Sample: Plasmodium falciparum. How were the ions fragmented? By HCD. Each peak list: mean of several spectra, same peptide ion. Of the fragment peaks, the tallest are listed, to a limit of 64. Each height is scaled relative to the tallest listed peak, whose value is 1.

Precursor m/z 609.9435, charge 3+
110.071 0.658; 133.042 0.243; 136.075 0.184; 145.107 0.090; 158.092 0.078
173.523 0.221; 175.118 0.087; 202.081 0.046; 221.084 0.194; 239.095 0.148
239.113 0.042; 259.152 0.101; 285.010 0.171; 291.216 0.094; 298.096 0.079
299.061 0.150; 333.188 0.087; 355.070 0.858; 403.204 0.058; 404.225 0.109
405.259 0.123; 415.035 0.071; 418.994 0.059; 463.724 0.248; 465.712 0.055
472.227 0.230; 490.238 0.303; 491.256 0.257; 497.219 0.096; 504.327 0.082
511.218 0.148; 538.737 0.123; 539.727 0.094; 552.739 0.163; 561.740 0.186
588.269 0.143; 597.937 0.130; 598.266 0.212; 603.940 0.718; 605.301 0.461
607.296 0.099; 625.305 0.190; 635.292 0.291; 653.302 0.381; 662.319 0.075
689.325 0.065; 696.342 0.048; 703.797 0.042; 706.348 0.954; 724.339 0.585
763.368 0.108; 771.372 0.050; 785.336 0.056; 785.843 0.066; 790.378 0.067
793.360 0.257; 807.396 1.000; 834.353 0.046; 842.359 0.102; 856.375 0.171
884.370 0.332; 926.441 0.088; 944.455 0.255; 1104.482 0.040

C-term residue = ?
Arginine (R)

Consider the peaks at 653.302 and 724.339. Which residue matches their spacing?
A difference of 71.037 is observed; it matches alanine (A), residue mass 71.037.

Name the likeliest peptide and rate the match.
1) (itraq4)-NSGSYAC(cam)HTTNSATGR	firm

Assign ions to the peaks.
175.118: y1, 333.188: y3, 404.225: y4, 491.256: y5, 605.301: y6, 706.348: y7, 807.396: y8, 944.455: y9, 1104.482: y10, 588.269: y11^2, 785.336: y15^2, 259.152: b1, 403.204: b3, 490.238: b4, 653.302: b5, 724.339: b6, 884.370: b7, 511.218: b8^2, 561.740: b9^2, 158.092: y1-17, 689.325: y7-17, 926.441: y9-18, 463.724: y9-18^2, 472.227: b4-18, 635.292: b5-18, 703.797: b12-18^2, 625.305: a5, 696.342: a6, 856.375: a7, 603.940: p-18^3, 202.081: internal-NS, 239.113: internal-HT, 298.096: internal-C(cam)H, 110.071: immonium H, 133.042: immonium C(cam), 136.075: immonium Y, 145.107: cleaved tag, 785.843: y15^2 13C

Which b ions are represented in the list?
b1, b3, b4, b5, b6, b7, b8 and b9.

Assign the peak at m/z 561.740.
m/z 561.740, ion b9^2, the first 9 residues (NSGSYACHT), charge 2+.